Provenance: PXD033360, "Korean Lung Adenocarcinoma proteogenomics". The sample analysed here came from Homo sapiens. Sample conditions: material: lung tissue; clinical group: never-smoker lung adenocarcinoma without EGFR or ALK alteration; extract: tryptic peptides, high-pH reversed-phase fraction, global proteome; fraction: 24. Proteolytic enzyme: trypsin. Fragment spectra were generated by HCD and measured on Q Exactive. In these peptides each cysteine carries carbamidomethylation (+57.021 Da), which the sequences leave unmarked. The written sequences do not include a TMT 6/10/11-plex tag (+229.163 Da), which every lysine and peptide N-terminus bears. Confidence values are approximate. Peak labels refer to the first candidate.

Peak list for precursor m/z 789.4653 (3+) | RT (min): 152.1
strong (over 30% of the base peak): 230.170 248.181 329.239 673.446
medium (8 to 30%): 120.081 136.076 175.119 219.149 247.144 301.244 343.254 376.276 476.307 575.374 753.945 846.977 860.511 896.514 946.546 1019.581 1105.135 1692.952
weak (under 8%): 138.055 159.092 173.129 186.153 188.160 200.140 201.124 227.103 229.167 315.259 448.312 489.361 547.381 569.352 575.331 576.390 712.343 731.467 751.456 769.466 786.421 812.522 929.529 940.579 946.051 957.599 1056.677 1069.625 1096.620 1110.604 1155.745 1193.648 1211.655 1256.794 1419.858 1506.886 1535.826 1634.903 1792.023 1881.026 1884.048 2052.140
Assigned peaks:
120.081: imm. F
136.076: imm. Y
173.129: int(TV-CO)
201.124: int(TV)
219.149: int(FV-CO)
230.170: intact tag
247.144: int(FV)
301.244: a_1
329.239: b_1
376.276: y_1
448.312: a_2
476.307: b_2
489.361: y_2
547.381: a_3
575.374: b_3
576.390: y_3
673.446: y_4
731.467: b_5
753.945: y_11^2
812.522: y_5-NH3
846.977: y_13^2
860.511: b_6
896.514: y_14^2
929.529: b_7-H2O
940.579: y_6-NH3
946.051: y_15^2
946.546: y_15^2 iso1
957.599: y_6
1019.581: y_16^2
1056.677: y_7
1110.604: b_8
1155.745: y_8
1193.648: b_9-H2O
1211.655: b_9
1256.794: y_9
1419.858: y_10
1506.886: y_11
1692.952: y_13
1792.023: y_14
Matches: {"VFVVGESYTVVQRPSLK": "very strong"}
Modifications: only the fixed ones
Chemical formula: C104[13C]8H182N24[15N]2O29
Backbone bonds with an ion: 15 of 16
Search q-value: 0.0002
Species: Homo sapiens
Measured neutral mass: 2365.374 Da